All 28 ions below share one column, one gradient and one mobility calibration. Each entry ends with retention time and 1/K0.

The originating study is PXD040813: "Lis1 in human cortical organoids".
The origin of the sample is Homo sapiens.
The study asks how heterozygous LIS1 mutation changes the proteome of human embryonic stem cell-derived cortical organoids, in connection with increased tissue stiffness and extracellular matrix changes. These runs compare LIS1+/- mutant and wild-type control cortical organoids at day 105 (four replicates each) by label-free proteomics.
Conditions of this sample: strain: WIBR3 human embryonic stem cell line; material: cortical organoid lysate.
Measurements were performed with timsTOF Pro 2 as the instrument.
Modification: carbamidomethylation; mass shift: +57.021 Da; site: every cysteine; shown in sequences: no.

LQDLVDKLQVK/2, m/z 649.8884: 42.7 min, 1/K0 0.933
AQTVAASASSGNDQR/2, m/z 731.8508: 7.0 min, 1/K0 0.932
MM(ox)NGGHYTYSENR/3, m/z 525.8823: 8.9 min, 1/K0 0.774
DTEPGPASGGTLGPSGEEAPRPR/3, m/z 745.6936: 30.0 min, 1/K0 0.870
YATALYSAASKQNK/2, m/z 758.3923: 18.1 min, 1/K0 1.039
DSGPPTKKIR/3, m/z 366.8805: 3.7 min, 1/K0 0.678
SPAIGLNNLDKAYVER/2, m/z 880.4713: 47.6 min, 1/K0 1.110
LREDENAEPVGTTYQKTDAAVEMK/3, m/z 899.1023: 34.0 min, 1/K0 0.973
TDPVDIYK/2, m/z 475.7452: 29.1 min, 1/K0 0.811
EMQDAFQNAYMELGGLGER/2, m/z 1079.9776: 73.0 min, 1/K0 1.156
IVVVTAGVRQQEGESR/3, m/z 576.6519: 23.8 min, 1/K0 0.828
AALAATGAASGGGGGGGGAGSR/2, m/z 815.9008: 12.5 min, 1/K0 0.980
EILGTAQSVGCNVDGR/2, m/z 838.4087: 38.4 min, 1/K0 0.997
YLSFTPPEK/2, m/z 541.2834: 39.7 min, 1/K0 0.839
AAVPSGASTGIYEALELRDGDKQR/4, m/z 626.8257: 51.0 min, 1/K0 0.862
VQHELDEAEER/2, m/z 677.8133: 10.7 min, 1/K0 0.914
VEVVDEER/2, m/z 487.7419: 14.1 min, 1/K0 0.815
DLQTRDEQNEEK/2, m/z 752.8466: 4.4 min, 1/K0 0.950
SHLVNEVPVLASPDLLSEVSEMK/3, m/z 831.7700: 83.6 min, 1/K0 0.907
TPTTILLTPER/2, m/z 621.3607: 44.8 min, 1/K0 0.897
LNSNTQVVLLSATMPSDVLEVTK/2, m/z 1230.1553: 79.0 min, 1/K0 1.275
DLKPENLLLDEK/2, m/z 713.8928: 51.4 min, 1/K0 0.965
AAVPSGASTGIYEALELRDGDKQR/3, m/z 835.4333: 51.1 min, 1/K0 1.006
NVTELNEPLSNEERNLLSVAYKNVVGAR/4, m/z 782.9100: 80.8 min, 1/K0 0.942
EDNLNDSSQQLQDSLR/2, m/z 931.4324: 41.6 min, 1/K0 1.047
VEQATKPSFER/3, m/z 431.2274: 11.8 min, 1/K0 0.741
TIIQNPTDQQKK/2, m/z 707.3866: 13.4 min, 1/K0 0.953
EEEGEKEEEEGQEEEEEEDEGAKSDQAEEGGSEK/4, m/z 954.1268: 21.7 min, 1/K0 1.009